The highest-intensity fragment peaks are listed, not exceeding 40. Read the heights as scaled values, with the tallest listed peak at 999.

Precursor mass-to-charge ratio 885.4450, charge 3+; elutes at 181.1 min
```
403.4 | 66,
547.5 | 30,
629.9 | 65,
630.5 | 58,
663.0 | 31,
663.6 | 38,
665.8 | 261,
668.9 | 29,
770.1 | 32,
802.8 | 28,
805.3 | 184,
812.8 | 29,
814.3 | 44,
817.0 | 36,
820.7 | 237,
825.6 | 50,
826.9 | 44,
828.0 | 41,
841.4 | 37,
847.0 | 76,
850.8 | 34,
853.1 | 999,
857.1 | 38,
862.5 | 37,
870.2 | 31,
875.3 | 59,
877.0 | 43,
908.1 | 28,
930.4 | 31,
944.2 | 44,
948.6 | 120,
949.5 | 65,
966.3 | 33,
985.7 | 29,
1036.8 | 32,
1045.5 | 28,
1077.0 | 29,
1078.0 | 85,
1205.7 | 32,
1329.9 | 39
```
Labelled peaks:
403.4,y3 +PMR
948.6,y8
663.6,y11^2+ +PIS(+79.97)
1329.9,b8
665.8,b8^2+
850.8,y8-H3PO4
985.7,y18-H3PO4^2+
805.3,b11-H3PO4^2+
1078.0,b16-H3PO4^2+
853.1,precursor-H3PO4^3+
949.5,y8 13C
Leading candidate: (+229.16)-K(+229.16)DEWGLAAPIS(+79.97)PGPLT(+79.97)PMR
Certainty: high
Mods: a TMT 6/10/11-plex tag on the N-terminus, a TMT 6/10/11-plex tag on K1, phosphorylation on S11 and phosphorylation on T16 | Theoretical neutral mass: 2653.3146 Da | Error: -0.5 ppm | Backbone bonds with an ion: 3 of 18 | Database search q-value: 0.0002 | Taxon: Mus musculus | Observed mass: 2653.313 Da | Order taken from the database: K1-A8, P9-S11, P12-T16, P17-R19

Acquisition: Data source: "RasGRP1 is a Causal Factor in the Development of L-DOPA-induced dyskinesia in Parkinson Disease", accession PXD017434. The sample comes from Mus musculus. Experimental condition: material: striatum; treatment: L-DOPA; extract: phosphopeptide enrichment (Fe-NTA). Cleaved with trypsin. Spectra were recorded on Orbitrap Fusion using CID fragmentation. Fragment m/z values are accurate only to about 0.5.